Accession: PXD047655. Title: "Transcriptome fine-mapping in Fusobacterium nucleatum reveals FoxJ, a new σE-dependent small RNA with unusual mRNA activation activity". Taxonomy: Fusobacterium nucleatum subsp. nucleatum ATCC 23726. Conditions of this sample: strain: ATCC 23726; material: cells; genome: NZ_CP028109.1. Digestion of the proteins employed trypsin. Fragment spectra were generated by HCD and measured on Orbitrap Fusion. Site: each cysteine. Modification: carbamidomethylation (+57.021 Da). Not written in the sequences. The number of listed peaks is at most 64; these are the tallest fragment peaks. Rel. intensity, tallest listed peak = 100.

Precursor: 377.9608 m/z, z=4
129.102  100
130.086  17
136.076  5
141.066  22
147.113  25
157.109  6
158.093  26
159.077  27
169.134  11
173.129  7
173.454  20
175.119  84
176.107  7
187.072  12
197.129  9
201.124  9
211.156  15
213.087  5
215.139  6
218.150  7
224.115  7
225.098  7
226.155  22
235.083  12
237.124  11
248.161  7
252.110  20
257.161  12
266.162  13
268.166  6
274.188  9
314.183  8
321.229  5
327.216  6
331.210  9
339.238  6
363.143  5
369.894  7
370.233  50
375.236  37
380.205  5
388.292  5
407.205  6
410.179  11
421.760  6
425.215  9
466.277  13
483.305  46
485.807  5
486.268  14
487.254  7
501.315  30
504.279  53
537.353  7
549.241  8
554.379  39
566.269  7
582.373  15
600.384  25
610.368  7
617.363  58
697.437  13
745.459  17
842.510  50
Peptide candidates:
1. TGENHKPKLETVR: 99%
Modifications: none
Elemental formula: C64H109N21O21
Precursor mass error: +2.3 ppm
Bond coverage: 10 of 12
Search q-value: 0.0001
Organism: Fusobacterium nucleatum
Neutral mass: 1507.814 Da
Residues whose order the peaks leave open: T1-G2, E3-N4
Marked peaks:
129.102  100 n/a
130.086  17 n/a
136.076  5 n/a
141.066  22 b2-H2O
147.113  25 n/a
157.109  6 y1-H2O
158.093  26 y1-NH3
159.077  27 b2
169.134  11 n/a
173.129  7 n/a
173.454  20 n/a
175.119  84 y1
176.107  7 n/a
187.072  12 n/a
197.129  9 n/a
201.124  9 n/a
211.156  15 n/a
213.087  5 n/a
215.139  6 n/a
218.150  7 n/a
224.115  7 n/a
225.098  7 n/a
226.155  22 n/a
235.083  12 n/a
237.124  11 n/a
248.161  7 n/a
252.110  20 n/a
257.161  12 y2-NH3
266.162  13 n/a
268.166  6 n/a
274.188  9 y2
314.183  8 n/a
321.229  5 n/a
327.216  6 n/a
331.210  9 n/a
339.238  6 int PKL
363.143  5 n/a
369.894  7 y9^3
370.233  50 n/a
375.236  37 y3
380.205  5 int NHK
388.292  5 n/a
407.205  6 n/a
410.179  11 n/a
421.760  6 y7^2
425.215  9 n/a
466.277  13 n/a
483.305  46 n/a
485.807  5 y8^2
486.268  14 y4-H2O
487.254  7 y4-NH3
501.315  30 n/a
504.279  53 y4
537.353  7 n/a
549.241  8 n/a
554.379  39 n/a
566.269  7 n/a
582.373  15 n/a
600.384  25 n/a
610.368  7 n/a
617.363  58 y5
697.437  13 n/a
745.459  17 y6
842.510  50 y7
Likely co-fragmented peptide: RVAVGVR/2 at m/z 378.75, with b3 327.216, y3 331.210, b5 483.305, y5 501.315, b6 582.373, y6 600.384